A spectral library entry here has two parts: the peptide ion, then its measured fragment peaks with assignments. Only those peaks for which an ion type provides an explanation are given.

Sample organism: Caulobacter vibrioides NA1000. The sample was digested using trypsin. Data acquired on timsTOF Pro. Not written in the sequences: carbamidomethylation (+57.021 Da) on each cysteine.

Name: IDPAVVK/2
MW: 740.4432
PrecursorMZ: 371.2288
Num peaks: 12
229.117 11 b2
246.181 39 y2
268.166 63 int. PAV
284.125 63 int. DPA
345.250 91 y3
367.232 26 int. PAVV
379.200 4 b4-H2O
383.191 29 int. DPAV
397.208 5 b4
416.287 46 y4
513.339 100 y5
628.369 19 y6
Probability: 0.99

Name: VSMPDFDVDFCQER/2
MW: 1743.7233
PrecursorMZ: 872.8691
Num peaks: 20
263.105 2 int. DF
300.138 4 b3-H2O
475.180 6 int. PDFD
512.222 1 b5-H2O
530.226 2 b5
574.249 6 y4-H2O
592.260 10 y4
705.295 2 y11-H2O++
739.305 1 y5
854.348 18 y6
891.387 1 b8
953.414 7 y7
1006.435 2 b9
1068.435 10 y8
1135.473 6 b10-H2O
1215.512 2 y9
1330.529 2 y10
1427.593 100 y11
1558.632 22 y12
1744.733 23 parent
Probability: 0.99

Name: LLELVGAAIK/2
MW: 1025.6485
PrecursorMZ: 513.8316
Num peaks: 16
215.137 5 int. LE-CO
227.176 18 b2
243.132 4 int. LE
271.175 3 y6-NH3++
299.174 6 int. VGAA
331.238 19 y3
356.216 18 b3
384.258 3 y4-H2O
442.269 3 y5-NH3
459.294 23 y5
558.360 31 y6
654.418 3 y7-NH3
671.446 45 y7
782.471 7 y8-H2O
800.490 100 y8
913.574 37 y9
Probability: 0.99